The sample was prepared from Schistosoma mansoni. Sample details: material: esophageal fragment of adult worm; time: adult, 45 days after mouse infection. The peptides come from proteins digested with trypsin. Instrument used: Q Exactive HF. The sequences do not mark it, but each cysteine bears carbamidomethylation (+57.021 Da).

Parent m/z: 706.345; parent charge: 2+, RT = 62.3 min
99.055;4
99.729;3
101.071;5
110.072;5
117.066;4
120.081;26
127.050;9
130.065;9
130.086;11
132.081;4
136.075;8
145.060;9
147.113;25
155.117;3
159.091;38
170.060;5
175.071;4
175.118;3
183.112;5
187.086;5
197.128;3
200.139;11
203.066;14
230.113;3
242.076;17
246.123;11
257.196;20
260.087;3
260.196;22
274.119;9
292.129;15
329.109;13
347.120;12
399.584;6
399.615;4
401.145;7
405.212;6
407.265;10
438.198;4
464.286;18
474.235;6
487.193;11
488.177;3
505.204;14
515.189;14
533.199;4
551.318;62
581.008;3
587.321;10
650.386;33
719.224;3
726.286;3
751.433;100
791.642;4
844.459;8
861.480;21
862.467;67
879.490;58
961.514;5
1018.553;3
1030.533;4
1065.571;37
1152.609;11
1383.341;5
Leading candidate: GSDSWQTVSGFLK
Confidence: 99%
Alternative assignments: -
Molecular formula: C63H94N16O21
Fragment matches:
99.055;4 [n/a]
99.729;3 [n/a]
101.071;5 [immonium Q]
110.072;5 [n/a]
117.066;4 [a2]
120.081;26 [immonium F]
127.050;9 [b2-H2O]
130.065;9 [n/a]
130.086;11 [y1-NH3]
132.081;4 [n/a]
136.075;8 [n/a]
145.060;9 [b2]
147.113;25 [y1]
155.117;3 [n/a]
159.091;38 [immonium W]
170.060;5 [n/a]
175.071;4 [internal-SD-CO]
175.118;3 [n/a]
183.112;5 [n/a]
187.086;5 [n/a]
197.128;3 [n/a]
200.139;11 [n/a]
203.066;14 [internal-SD]
230.113;3 [internal-QT]
242.076;17 [b3-H2O]
246.123;11 [internal-SW-CO]
257.196;20 [n/a]
260.087;3 [b3]
260.196;22 [y2]
274.119;9 [internal-SW]
292.129;15 [internal-SGF]
329.109;13 [b4-H2O]
347.120;12 [b4]
399.584;6 [n/a]
399.615;4 [n/a]
401.145;7 [n/a]
405.212;6 [internal-SGFL]
407.265;10 [y3]
438.198;4 [n/a]
464.286;18 [y4]
474.235;6 [n/a]
487.193;11 [n/a]
488.177;3 [n/a]
505.204;14 [a5]
515.189;14 [b5-H2O]
533.199;4 [b5]
551.318;62 [y5]
581.008;3 [n/a]
587.321;10 [n/a]
650.386;33 [y6]
719.224;3 [n/a]
726.286;3 [n/a]
751.433;100 [y7]
791.642;4 [n/a]
844.459;8 [n/a]
861.480;21 [y8-H2O]
862.467;67 [y8-NH3]
879.490;58 [y8]
961.514;5 [n/a]
1018.553;3 [n/a]
1030.533;4 [n/a]
1065.571;37 [y9]
1152.609;11 [y10]
1383.341;5 [n/a]